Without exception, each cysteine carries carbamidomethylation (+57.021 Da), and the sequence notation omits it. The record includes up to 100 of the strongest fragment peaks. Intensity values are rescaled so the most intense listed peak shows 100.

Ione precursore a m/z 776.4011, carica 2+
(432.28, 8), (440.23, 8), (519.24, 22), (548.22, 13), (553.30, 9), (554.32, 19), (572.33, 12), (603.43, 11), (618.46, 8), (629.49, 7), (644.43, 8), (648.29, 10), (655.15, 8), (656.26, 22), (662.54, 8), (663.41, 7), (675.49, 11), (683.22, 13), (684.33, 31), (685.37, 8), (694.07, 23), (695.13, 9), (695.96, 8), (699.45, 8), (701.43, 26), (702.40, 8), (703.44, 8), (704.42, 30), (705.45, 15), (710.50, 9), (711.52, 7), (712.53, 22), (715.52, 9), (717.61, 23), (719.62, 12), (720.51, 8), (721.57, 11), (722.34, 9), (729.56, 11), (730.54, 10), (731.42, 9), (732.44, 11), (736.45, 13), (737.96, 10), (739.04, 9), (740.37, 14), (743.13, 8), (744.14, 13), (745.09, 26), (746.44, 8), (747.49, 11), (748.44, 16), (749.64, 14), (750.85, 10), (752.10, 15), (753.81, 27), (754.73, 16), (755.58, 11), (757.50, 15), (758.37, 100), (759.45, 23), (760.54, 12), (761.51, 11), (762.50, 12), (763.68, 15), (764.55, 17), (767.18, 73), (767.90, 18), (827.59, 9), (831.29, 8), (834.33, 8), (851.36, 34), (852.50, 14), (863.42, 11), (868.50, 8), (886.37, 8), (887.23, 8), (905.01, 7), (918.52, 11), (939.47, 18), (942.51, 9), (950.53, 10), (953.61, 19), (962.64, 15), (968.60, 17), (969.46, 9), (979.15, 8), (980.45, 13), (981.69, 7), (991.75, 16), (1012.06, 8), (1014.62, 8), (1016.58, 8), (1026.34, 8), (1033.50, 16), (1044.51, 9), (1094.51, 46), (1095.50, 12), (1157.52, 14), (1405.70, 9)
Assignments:
767.18 → parent-H2O++
1094.51 → y9
851.36 → y7
684.33 → y12++ or b7-NH3
704.42 → y6
701.43 → b7
519.24 → y4
554.32 → b6-H2O
1033.50 → b10
705.45 → y6 13C
852.50 → y7 13C
980.45 → y8
572.33 → b6
1095.50 → y9 13C
1405.70 → b13
440.23 → b5-H2O
432.28 → y3
831.29 → b8-NH3
1016.58 → b10-NH3
702.40 → b7 13C
629.49 → y5-H2O
Possible sequences:
#1 LASSVNEFGQSWVK, very likely
Modifications: none
Molecular formula: C70H106N18O22
Monoisotopic mass: 1550.7729 Da
Error: +9.5 ppm
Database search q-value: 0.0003
Measured neutral mass: 1550.788 Da

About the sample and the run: Sample details: run type: standard; material: synthetic tryptic peptide pool. MS/MS on Orbitrap Fusion ETD, fragmentation by CID. Fragments were measured at unit resolution, so match them within 0.5 m/z. Material: synthetic peptides.